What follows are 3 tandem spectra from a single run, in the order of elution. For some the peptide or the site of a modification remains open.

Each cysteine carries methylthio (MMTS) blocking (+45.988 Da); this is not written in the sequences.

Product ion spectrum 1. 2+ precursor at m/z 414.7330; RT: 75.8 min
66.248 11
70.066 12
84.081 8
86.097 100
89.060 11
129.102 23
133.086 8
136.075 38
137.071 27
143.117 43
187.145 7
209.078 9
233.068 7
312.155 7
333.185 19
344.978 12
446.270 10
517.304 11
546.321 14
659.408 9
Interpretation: [Gln->pyro-Glu]-QSLALTGR
Probability: 90%
Mods: cyclisation to pyroglutamate on the N-terminus; Bonds covered: 3 of 7; Protein's organism: Saccharomyces cerevisiae
Fragment assignments: 86.097 (Imm-L/I) | 333.185 (y3) | 517.304 (y5) | 446.270 (y4) | 312.155 (b3)

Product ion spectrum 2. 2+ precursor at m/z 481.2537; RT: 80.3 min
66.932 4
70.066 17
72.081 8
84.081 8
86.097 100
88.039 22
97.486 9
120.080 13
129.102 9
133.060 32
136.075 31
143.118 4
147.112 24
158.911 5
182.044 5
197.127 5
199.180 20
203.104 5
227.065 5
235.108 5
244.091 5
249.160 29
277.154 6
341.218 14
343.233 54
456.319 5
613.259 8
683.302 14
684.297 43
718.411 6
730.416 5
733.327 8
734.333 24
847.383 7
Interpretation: DQDFIPVK
Probability: 75%
Fragment assignments: 86.097 (Imm-L/I) | 343.233 (y3) | 147.112 (y1) | 88.039 (a1) | 70.066 (Imm-P) | 120.080 (Imm-F) | 129.102 (y1-H2O) | 72.081 (Imm-V) | 84.081 (Imm-K-NH3) | 718.411 (y6) | 227.065 (b2-NH3) | 456.319 (y4) | 197.127 (internal PV) | 244.091 (b2)

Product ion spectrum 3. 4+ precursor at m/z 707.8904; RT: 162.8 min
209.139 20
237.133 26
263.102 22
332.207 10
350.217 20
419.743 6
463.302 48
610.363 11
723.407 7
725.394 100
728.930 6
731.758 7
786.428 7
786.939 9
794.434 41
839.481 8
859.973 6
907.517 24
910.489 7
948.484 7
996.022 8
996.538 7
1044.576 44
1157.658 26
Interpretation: HVLIFDLGGGTFDVSLLHIAGGVYTVK
Probability: 99%
Mods: none; Bonds covered: 15 of 26
Fragment assignments: 725.394 (b6) | 463.302 (b4) | 1044.576 (y10) | 794.434 (y8) | 1157.658 (y11) | 237.133 (b2) | 907.517 (y9) | 263.102 (internal FD) | 350.217 (b3) | 209.139 (a2) | 610.363 (b5) | 332.207 (b3-H2O) | 996.022 (y20^2) | 786.428 (y15^2) | 723.407 (y7) | 910.489 (y17^2) | 859.973 (y16^2) | 419.743 (b7^2) | 728.930 (y14^2)

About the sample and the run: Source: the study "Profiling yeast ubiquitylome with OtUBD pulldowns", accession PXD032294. Sample: Saccharomyces cerevisiae. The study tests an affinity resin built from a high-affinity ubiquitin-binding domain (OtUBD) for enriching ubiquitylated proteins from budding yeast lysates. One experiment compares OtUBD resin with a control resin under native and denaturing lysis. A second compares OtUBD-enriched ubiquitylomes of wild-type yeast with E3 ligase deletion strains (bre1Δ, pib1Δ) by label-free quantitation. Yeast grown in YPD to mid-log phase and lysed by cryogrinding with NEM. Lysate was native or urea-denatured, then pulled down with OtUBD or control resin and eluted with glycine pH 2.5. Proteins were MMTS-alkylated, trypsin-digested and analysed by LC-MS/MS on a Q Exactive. Conditions of this sample: material: whole cell lysate, affinity pulldown eluate; medium: YPD; time: mid-exponential phase. The sample was digested using trypsin. Instrument used: Q Exactive.